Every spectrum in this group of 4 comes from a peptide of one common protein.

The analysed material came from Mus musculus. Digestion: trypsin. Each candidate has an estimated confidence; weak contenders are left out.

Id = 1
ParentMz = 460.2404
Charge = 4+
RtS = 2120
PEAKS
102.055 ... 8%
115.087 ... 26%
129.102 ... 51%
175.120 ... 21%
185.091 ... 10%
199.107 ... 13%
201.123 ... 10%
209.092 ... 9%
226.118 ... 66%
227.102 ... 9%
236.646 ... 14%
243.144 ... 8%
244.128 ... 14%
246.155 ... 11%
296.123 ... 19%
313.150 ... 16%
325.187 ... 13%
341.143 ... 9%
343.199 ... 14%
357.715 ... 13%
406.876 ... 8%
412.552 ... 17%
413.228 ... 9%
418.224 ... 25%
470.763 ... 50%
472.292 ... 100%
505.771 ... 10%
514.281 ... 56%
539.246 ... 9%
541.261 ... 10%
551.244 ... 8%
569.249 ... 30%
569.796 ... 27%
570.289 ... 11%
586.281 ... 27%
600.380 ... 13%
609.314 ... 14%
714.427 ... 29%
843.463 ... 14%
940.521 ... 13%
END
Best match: DKVENPQSPENKPLRS
Chance of being right: 0.99
Assigned peaks:
y4: 472.292
y4 2+: 236.646
y5: 600.380
y6: 714.427
y6 2+: 357.715
y7: 843.463
y8: 940.521
y8 2+: 470.763
y9 2+: 514.281
y11 3+: 418.224
b2: 244.128
b3: 343.199
b5: 586.281
y7-H2O 2+: 413.228
y9-NH3 2+: 505.771
y10-NH3 2+: 569.796
b2-H2O: 226.118
b2-NH3: 227.102
b3-H2O: 325.187
b5-NH3: 569.249
SP internal: 185.091
NK internal: 243.144
PQS internal: 313.150
ENP internal: 341.143
PQSPE internal: 539.246
imm. E: 102.055

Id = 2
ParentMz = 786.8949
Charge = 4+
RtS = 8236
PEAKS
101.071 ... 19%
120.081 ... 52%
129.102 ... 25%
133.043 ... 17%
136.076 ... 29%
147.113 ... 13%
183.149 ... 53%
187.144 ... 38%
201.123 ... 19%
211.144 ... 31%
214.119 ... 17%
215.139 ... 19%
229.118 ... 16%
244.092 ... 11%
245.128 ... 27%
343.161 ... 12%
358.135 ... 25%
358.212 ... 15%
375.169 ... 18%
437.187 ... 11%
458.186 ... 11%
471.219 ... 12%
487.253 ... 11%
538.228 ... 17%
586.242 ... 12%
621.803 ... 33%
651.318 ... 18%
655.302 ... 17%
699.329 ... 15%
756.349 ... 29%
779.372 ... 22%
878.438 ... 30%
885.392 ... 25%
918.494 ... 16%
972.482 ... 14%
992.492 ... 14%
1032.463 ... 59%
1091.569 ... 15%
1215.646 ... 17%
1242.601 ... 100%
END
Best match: TLC[Carbamidomethyl]YIQVNVIDINDQIPIFETSNYGSK
Chance of being right: 0.99
Assigned peaks:
y1: 147.113
y6: 655.302
y7: 756.349
y8: 885.392
y9: 1032.463
y11: 1242.601
y11 2+: 621.803
b2: 215.139
b3: 375.169
b4: 538.228
b5: 651.318
b6: 779.372
b7: 878.438
b8: 992.492
b9: 1091.569
y1-H2O: 129.102
a2: 187.144
IP-CO internal: 183.149
ID-CO internal: 201.123
IP internal: 211.144
VN internal: 214.119
ID internal: 229.118
DQ internal: 244.092
DIN internal: 343.161
NDQ internal: 358.135
PIF internal: 358.212
LC[Carbamidomethyl]Y internal: 437.187
DIND internal: 458.186
INDQ internal: 471.219
PIFE internal: 487.253
imm. Q: 101.071
imm. F: 120.081
imm. C(cam): 133.043
imm. Y: 136.076

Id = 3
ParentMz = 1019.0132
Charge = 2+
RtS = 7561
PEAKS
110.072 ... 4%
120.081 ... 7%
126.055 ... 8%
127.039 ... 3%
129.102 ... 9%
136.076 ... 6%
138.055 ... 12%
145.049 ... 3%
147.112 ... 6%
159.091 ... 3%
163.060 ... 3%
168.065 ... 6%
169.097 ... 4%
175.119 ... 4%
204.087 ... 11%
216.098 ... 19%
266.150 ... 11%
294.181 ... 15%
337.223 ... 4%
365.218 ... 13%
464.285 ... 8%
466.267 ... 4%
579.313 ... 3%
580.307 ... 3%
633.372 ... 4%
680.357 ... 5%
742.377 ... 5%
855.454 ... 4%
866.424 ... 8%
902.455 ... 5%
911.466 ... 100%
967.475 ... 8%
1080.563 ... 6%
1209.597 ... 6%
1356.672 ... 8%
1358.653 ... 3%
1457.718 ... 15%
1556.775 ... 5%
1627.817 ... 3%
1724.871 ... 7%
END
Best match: TNPPAVTFELTGETDGIFK
Chance of being right: 0.99
Assigned peaks:
y1: 147.112
y2: 294.181
y4: 464.285
y5: 579.313
y6: 680.357
y8: 866.424
y9: 967.475
y10: 1080.563
y11: 1209.597
y12: 1356.672
y13: 1457.718
y14: 1556.775
y15: 1627.817
y16: 1724.871
y17 2+: 911.466
b2: 216.098
b6: 580.307
y1-H2O: 129.102
y17-H2O 2+: 902.455
PA internal: 169.097
PPA internal: 266.150
PPAV internal: 365.218
PPAVT internal: 466.267
imm. F: 120.081

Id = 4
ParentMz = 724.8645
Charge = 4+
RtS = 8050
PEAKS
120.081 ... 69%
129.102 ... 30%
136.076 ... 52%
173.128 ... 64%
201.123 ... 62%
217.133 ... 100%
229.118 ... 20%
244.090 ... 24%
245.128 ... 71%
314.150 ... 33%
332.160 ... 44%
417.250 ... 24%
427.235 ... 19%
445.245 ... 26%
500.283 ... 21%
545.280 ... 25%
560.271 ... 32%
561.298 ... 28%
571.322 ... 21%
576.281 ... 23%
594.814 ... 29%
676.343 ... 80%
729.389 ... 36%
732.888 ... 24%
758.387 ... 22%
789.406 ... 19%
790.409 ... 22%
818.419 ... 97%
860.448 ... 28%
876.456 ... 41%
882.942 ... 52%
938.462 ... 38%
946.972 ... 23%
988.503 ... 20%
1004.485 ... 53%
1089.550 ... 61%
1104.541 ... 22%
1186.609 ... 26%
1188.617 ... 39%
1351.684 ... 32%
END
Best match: LSPFPFSIDQEGNIYVTQALDREEK
Chance of being right: 0.99
Assigned peaks:
y4: 561.298
y6: 789.406
y7: 860.448
y8: 988.503
y9: 1089.550
y9 2+: 545.280
y10: 1188.617
y10 2+: 594.814
y11: 1351.684
y11 2+: 676.343
y12 2+: 732.888
y14 2+: 818.419
y15 2+: 882.942
y16 2+: 946.972
y17 2+: 1004.485
y19 2+: 1104.541
b2: 201.123
b4: 445.245
y1-H2O: 129.102
y16-NH3 2+: 938.462
b4-H2O: 427.235
b7-H2O: 758.387
a2: 173.128
a4: 417.250
PF-CO internal: 217.133
ID internal: 229.118
DQ internal: 244.090
PF internal: 245.128
SPF-H2O internal: 314.150
SPF internal: 332.160
PFSID internal: 560.271
PFPFS internal: 576.281
imm. F: 120.081
imm. Y: 136.076
Likely also present: GWLKIDSVTGEIFSAAPLDR (3+, m/z 725.72): y4 500.283, y5 571.322, y7 729.389, y8 876.456, b11 1186.609

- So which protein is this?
  Cadherin-17 (Cdh17, Q9R100).

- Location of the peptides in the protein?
  TNPPAVTFELTGETDGIFK (52-70), LSPFPFSIDQEGNIYVTQALDREEK (278-302), TLCYIQVNVIDINDQIPIFETSNYGSK (430-456), DKVENPQSPENKPLRS (812-827).

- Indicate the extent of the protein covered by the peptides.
  Covered residues: 87/827 (11%).